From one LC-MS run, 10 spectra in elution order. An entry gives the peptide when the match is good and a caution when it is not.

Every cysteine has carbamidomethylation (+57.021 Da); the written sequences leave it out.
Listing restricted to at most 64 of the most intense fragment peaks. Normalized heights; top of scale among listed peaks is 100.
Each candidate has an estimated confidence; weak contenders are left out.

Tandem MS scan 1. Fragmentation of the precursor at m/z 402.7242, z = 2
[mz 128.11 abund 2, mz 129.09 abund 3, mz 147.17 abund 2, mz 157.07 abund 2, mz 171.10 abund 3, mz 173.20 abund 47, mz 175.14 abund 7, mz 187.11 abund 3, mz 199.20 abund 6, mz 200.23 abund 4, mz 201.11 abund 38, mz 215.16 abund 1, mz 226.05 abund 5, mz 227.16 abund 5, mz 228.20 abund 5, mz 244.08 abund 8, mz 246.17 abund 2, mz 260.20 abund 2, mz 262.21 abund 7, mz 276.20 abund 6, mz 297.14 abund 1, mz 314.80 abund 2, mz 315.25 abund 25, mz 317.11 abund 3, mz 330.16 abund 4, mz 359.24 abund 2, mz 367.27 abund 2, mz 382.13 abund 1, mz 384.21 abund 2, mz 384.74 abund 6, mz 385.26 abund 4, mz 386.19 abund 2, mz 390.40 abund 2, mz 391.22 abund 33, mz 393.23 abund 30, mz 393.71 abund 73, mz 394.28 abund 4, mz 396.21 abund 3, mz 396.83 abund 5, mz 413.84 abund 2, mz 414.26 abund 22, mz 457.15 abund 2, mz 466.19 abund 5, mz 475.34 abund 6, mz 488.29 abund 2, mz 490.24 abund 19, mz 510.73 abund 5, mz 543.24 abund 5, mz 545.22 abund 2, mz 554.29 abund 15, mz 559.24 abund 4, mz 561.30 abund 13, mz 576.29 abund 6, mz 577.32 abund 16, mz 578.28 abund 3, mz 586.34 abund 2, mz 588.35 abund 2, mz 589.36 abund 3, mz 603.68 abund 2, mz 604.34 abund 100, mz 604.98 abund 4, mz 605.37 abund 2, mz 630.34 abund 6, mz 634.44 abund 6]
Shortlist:
- RASPFAR [0.90]
- SSAADLLK [0.05]
More than one peptide fits the precursor and some of the fragments.
Mods: none
Calculated monoisotopic mass: 803.4402 Da
Precursor mass error: -7.9 ppm
Source protein: Uncharacterized protein (AB1Y20_017583, A0AB34JKM6)
Explained peaks, assuming the first:
175.14: y1
246.17: y2
393.23: y3
490.24: y4
577.32: y5
315.25: b3
129.09: a1
393.71: parent-H2O^2
578.28: y5 13C

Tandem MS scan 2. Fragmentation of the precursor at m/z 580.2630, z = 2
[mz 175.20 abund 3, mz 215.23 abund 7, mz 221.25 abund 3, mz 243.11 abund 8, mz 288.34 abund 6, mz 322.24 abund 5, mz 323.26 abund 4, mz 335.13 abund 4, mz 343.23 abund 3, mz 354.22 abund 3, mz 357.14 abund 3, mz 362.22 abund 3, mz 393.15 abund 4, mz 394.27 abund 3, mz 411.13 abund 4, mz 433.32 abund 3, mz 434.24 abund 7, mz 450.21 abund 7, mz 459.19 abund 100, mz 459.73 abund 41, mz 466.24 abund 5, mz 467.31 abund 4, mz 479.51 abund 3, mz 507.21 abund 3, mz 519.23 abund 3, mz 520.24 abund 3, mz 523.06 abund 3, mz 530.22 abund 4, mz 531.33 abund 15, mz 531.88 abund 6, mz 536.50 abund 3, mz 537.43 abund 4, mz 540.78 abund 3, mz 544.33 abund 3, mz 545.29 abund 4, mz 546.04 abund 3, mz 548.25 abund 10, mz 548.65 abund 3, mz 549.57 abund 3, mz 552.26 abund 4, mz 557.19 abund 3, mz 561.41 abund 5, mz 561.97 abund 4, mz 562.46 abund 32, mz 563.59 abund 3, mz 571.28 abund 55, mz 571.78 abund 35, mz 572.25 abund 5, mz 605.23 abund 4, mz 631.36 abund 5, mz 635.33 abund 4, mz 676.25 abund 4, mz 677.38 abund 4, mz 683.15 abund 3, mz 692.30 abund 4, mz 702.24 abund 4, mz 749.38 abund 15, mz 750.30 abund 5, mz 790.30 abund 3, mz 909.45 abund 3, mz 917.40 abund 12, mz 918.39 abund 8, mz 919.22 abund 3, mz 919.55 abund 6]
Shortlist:
- ELPAGGSDEER [0.99]
Mods: none
Calculated monoisotopic mass: 1158.5153 Da
Precursor mass error: -3.3 ppm
Source protein: Fimbrin (AB1Y20_021657, A0AB34JL97)
Explained peaks:
175.20: y1
433.32: y3
548.25: y4
635.33: y5
692.30: y6
749.38: y7
917.40: y9
459.19: y9^2
243.11: b2
530.22: y4-H2O
531.33: y4-NH3
322.24: b3-H2O
393.15: b4-H2O
215.23: a2
571.28: parent-H2O^2
750.30: y7 13C
918.39: y9 13C

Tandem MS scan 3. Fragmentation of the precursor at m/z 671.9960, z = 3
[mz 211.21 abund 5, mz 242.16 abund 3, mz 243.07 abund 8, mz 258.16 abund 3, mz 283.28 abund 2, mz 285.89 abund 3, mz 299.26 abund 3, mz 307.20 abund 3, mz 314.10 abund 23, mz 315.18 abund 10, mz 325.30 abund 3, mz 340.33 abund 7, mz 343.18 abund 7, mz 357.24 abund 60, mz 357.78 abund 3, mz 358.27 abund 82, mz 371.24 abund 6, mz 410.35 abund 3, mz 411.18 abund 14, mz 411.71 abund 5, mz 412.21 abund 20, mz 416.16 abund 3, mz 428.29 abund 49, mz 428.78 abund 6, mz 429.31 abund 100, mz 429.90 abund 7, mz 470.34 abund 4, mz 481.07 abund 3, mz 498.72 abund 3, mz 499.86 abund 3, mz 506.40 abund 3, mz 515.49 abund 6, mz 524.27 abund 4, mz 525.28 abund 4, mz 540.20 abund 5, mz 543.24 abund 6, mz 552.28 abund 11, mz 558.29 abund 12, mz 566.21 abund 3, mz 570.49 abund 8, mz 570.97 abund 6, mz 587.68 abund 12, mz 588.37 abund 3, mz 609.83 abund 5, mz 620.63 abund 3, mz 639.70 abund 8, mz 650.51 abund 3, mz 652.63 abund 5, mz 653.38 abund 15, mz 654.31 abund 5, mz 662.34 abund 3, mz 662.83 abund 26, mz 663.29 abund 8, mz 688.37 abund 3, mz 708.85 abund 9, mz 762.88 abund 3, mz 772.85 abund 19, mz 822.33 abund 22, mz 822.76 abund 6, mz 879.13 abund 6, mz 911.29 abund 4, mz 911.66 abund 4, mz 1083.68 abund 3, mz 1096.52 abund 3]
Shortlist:
- ADAIVQNQAPTSPESDSKR [0.90]
Mods: none
Calculated monoisotopic mass: 2012.9763 Da
Precursor mass error: -5.0 ppm
Source protein: Kinetoplast-associated protein-like protein (AB1Y20_019922, A0AB34JTN1)
Explained peaks:
552.28: y10^2
587.68: y11^2
708.85: y13^2
772.85: y14^2
879.13: y16^2
258.16: b3
371.24: b4
470.34: b5
822.33: y15^2 or b8-H2O

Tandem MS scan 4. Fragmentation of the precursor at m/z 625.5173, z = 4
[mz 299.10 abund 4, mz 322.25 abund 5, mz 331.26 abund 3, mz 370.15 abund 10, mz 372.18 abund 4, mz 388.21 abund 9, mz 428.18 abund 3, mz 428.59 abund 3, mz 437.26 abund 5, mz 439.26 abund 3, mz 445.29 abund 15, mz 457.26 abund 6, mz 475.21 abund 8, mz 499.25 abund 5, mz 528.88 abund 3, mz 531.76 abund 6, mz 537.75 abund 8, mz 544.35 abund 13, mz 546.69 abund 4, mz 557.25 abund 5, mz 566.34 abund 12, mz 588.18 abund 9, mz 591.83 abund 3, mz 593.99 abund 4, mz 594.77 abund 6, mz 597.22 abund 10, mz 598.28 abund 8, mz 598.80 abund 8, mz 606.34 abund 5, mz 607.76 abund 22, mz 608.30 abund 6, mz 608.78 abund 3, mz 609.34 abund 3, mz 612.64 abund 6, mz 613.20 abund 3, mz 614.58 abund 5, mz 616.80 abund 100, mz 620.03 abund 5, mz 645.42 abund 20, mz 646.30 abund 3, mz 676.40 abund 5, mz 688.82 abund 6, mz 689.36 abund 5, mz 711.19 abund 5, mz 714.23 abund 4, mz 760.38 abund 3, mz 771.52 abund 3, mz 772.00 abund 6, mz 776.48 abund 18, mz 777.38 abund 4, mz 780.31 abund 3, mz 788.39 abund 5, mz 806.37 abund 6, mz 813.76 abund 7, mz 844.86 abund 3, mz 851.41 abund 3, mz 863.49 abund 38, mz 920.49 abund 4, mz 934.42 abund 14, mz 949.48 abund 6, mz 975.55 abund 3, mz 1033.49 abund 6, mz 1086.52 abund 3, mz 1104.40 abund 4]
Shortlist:
- RATADGSTLSLHTDDCSNCDFR [0.99]
Mods: only the fixed ones
Calculated monoisotopic mass: 2498.0550 Da
Precursor mass error: -6.0 ppm
Source protein: Uncharacterized protein (AB1Y20_012707, A0AB34ILC9)
Explained peaks:
322.25: y2
597.22: y4
711.19: y5
645.42: y10^2
760.38: b8
771.52: b15^2
851.41: b16^2
780.31: y6-H2O
544.35: a6

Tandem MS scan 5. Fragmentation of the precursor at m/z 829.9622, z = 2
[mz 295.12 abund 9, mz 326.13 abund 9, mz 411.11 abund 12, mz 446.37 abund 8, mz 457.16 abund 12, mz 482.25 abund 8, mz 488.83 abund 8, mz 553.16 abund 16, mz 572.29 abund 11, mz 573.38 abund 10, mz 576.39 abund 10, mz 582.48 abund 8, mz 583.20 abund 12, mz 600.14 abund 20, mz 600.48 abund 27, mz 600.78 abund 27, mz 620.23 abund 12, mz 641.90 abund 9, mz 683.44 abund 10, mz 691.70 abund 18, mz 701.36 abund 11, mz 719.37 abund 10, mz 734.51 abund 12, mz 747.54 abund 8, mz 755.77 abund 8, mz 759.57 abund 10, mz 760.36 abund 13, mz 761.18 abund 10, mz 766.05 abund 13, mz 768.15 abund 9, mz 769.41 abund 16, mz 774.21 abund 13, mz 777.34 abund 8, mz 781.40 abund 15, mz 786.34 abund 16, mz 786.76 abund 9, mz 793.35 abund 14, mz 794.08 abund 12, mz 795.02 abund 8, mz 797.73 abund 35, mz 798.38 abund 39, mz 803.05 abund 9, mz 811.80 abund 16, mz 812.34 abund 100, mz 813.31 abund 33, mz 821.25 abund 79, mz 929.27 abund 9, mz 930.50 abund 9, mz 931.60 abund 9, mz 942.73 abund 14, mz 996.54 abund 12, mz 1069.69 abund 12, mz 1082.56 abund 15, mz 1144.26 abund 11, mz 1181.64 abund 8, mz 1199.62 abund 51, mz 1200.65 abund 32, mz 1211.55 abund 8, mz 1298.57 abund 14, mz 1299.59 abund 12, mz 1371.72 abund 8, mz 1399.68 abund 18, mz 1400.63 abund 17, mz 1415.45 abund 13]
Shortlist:
- MLGATVRPVASGSATLK [0.90]
Mods: none
Calculated monoisotopic mass: 1657.9185 Da
Precursor mass error: -5.2 ppm
Source protein: Tryptophan synthase (AB1Y20_005804, A0AB34J0V0)
Explained peaks:
576.39: y6
734.51: y8
930.50: y10
996.54: b10
1298.57: b14
1399.68: b15
1069.69: y11-NH3
755.77: y16-H2O^2
446.37: a5
701.36: a7
821.25: parent-H2O^2
1299.59: b14 13C
1400.63: b15 13C

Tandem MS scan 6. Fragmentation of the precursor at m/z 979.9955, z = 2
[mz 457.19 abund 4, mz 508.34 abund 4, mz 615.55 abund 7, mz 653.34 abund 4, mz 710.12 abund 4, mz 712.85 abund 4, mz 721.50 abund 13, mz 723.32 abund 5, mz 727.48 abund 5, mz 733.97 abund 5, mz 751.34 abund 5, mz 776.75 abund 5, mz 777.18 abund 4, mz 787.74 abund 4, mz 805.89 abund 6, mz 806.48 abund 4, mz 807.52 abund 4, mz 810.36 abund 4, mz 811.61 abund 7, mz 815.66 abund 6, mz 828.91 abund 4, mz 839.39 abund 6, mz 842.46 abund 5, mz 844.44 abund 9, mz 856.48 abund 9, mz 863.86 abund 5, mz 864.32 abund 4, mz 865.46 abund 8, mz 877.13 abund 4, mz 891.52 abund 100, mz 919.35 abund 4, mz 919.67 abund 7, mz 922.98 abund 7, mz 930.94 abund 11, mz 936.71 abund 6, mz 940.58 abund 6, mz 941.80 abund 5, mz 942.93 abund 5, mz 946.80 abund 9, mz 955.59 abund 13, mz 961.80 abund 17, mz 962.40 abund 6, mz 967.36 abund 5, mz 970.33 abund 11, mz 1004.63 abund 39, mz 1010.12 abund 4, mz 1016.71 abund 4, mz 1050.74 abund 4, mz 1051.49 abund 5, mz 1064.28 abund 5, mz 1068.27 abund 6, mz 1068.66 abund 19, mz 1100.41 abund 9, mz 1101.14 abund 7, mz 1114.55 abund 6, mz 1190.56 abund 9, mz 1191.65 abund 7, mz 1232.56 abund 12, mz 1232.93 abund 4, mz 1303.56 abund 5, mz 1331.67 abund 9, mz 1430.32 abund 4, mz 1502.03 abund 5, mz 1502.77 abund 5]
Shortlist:
- VQNSAQVEVLPAGGSAFER [0.90]
Mods: none
Calculated monoisotopic mass: 1957.9858 Da
Precursor mass error: -4.7 ppm
Source protein: Phospholipid-transporting ATPase (AB1Y20_008206, A0AB34IU81)
Explained peaks:
723.32: y7
891.52: y9
1004.63: y10
1232.56: y12
1331.67: y13
930.94: y18^2
727.48: b7
856.48: b8
955.59: b9
1068.66: b10
721.50: y14-H2O^2
839.39: b8-NH3

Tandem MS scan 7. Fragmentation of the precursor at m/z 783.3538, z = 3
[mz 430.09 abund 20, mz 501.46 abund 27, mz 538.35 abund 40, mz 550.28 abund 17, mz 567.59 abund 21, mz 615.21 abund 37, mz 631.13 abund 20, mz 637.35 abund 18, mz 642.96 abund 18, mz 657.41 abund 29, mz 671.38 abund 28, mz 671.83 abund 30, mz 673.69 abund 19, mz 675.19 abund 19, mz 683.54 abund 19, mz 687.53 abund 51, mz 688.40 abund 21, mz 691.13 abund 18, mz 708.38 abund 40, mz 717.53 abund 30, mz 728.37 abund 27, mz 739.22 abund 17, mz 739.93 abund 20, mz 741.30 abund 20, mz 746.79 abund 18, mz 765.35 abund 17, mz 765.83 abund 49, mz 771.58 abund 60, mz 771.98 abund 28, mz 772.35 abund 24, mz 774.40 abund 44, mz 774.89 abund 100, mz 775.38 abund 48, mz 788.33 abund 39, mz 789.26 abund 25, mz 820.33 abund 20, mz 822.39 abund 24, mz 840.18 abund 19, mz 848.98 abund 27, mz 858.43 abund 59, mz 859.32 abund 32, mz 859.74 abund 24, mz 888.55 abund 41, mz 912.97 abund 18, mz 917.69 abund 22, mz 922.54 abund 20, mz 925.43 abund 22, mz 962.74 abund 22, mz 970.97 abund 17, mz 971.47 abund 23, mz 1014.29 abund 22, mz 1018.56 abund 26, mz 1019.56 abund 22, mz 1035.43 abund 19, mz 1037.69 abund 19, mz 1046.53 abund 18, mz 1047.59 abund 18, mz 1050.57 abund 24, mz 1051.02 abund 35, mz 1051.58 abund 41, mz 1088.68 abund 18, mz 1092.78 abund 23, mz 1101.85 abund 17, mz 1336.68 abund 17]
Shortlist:
- FTCDEGFRGPYTETGEAALAR [0.99]
Mods: only the fixed ones
Calculated monoisotopic mass: 2347.0539 Da
Precursor mass error: -6.1 ppm
Source protein: ABC transporter domain-containing protein (AB1Y20_013697, A0AB34IFU4)
Explained peaks:
501.46: y5
687.53: y7
788.33: y8
917.69: y9
1018.56: y10
746.79: y14^2
820.33: y15^2
912.97: y17^2
1050.57: y19^2
771.98: b13-H2O^2
688.40: y7 13C
789.26: y8 13C

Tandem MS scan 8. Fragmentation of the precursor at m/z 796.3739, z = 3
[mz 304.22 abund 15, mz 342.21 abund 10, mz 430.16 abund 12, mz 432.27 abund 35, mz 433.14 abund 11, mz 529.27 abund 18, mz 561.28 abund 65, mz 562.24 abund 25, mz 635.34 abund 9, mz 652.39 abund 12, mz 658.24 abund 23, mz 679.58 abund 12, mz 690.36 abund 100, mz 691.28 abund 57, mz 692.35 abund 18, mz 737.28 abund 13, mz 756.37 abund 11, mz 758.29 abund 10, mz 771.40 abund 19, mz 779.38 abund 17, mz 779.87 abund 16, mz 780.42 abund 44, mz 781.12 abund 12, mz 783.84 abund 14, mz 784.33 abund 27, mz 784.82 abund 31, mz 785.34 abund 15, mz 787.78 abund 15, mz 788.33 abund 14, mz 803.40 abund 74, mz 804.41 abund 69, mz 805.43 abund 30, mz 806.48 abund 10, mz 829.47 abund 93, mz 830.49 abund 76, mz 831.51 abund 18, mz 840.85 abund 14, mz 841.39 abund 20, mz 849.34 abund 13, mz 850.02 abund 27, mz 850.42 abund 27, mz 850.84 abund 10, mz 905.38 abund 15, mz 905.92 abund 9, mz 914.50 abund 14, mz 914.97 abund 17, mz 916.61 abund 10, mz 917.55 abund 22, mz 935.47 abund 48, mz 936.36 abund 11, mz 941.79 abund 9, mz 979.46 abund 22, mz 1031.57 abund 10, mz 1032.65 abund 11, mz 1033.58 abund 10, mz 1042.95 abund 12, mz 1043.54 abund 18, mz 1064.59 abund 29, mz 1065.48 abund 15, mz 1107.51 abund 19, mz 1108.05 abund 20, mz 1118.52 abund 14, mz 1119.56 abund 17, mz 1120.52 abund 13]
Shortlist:
- KAEQEATAPEDVSDIIEEQER [0.99]
Mods: none
Calculated monoisotopic mass: 2386.1136 Da
Precursor mass error: -5.7 ppm
Source protein: PSP proline-rich domain-containing protein (AB1Y20_021973, A0AB34JI11)
Explained peaks:
304.22: y2
432.27: y3
561.28: y4
690.36: y5
803.40: y6
916.61: y7
1031.57: y8
1118.52: y9
779.87: y13^2
829.47: b8
635.34: b12^2
433.14: y3 13C
562.24: y4 13C
691.28: y5 13C

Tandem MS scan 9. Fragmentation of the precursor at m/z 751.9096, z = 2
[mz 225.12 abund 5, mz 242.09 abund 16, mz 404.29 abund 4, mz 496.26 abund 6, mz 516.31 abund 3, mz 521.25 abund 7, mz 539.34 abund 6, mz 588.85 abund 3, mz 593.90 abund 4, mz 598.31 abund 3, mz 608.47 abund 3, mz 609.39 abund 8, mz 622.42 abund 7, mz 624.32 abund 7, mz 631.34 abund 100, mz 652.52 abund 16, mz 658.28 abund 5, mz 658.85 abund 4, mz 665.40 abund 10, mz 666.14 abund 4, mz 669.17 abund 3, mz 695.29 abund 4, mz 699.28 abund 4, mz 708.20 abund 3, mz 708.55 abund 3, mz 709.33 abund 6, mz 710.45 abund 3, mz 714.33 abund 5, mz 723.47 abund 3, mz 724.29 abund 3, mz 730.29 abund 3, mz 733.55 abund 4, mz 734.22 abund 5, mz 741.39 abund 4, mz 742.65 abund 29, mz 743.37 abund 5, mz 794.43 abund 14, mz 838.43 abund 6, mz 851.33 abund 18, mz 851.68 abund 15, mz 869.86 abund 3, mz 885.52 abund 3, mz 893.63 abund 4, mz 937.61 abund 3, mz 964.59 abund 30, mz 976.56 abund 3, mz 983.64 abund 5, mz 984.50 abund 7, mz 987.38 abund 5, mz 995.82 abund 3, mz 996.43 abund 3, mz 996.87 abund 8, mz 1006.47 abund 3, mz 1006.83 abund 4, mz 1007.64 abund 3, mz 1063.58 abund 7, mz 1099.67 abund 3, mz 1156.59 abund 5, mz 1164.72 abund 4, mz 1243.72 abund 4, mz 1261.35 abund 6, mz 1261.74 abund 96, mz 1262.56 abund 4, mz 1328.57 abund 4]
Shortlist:
- LQPTVLGEGGFGTVK [0.99]
Mods: none
Calculated monoisotopic mass: 1501.8140 Da
Precursor mass error: -6.2 ppm
Source protein: Protein kinase domain-containing protein (AB1Y20_002579, A0AB34J9Q1)
Explained peaks:
404.29: y4
608.47: y6
665.40: y7
794.43: y8
851.33: y9
964.59: y10
1063.58: y11
1164.72: y12
1261.74: y13
631.34: y13^2
242.09: b2
539.34: b5
652.52: b6
709.33: b7
838.43: b8
1099.67: b11
1156.59: b12
1243.72: y13-H2O
225.12: b2-NH3
521.25: b5-H2O
624.32: a6
742.65: parent-H2O^2
710.45: b7 13C
1262.56: y13 13C

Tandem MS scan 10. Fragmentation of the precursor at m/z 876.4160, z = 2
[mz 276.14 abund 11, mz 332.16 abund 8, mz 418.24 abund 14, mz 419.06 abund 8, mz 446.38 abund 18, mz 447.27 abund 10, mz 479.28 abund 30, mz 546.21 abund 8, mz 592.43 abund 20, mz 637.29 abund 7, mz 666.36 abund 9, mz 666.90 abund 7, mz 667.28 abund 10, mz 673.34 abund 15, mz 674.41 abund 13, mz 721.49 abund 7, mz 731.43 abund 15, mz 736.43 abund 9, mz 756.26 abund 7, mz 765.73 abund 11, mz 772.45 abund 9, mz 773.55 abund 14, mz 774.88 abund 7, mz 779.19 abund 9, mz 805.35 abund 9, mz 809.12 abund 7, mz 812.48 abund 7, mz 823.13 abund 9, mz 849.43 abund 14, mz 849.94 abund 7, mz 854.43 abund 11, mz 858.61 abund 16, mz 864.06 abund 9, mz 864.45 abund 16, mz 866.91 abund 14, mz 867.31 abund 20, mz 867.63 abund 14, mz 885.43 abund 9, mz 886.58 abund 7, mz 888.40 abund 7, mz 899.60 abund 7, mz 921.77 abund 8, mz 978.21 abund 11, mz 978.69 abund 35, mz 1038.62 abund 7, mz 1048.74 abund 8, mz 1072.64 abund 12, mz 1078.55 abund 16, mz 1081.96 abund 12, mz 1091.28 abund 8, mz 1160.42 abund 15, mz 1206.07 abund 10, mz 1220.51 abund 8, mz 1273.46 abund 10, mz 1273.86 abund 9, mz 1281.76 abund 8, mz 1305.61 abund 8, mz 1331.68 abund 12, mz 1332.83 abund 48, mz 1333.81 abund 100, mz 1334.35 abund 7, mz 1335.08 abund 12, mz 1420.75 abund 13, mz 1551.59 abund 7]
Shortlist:
- EIMTNEDGSVSGLLMR [0.35]
Explained peaks:
1220.51: b12
1333.81: b13
805.35: a7
1305.61: a13
867.31: parent-H2O^2

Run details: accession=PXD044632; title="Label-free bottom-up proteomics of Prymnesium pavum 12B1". The sample was taken from Prymnesium parvum. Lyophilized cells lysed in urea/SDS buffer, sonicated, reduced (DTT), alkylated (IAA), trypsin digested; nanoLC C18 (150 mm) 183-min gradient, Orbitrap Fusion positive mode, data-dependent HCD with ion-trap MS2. Sample details: strain: 12B1; material: lyophilized cell pellet; extract: tryptic peptides (urea/SDS lysate). The protein sample was treated with trypsin for digestion. Instrument: Orbitrap Fusion, CID. MS2 resolution: low (0.5 m/z tolerance).